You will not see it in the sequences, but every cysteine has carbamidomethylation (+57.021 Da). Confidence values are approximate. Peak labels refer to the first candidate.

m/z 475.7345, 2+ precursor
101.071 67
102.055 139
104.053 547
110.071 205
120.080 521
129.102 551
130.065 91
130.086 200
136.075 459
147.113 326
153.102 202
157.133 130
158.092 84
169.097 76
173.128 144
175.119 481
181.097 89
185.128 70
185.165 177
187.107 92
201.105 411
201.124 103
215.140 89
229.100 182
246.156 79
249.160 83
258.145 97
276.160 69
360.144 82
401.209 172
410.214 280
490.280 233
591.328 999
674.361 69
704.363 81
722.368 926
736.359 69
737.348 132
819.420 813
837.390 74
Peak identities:
175.12	y1+ +R
490.28	y4+ +AMI
591.33	y5+ +T
722.37	y6+ +M
819.42	y7+ +P
410.21	y7++
229.10	b2+ +MP
360.14	b3+ +M
158.09	y1-NH3+
704.36	y6-H2O+
401.21	y7-H2O++
201.11	a2+
104.05	imm(M)
Rank 1: MPMTAMIR, probability 0.99
Theoretical neutral mass: 949.4548 Da
Mass error: -0.3 ppm
Intensity explained: 55%
Bond coverage: 5 of 7
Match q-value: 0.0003
Order taken from the database: A5-I7

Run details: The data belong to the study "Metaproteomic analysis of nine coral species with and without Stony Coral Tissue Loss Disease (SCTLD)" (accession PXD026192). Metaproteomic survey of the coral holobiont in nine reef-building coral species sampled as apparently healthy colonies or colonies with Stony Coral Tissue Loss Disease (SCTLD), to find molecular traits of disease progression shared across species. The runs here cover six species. Sample conditions: organism: Dichocoenia stokesii; material: coral nubbin (tissue with skeleton). Proteolysis was carried out with trypsin. Instrument for these spectra: Orbitrap Fusion Lumos.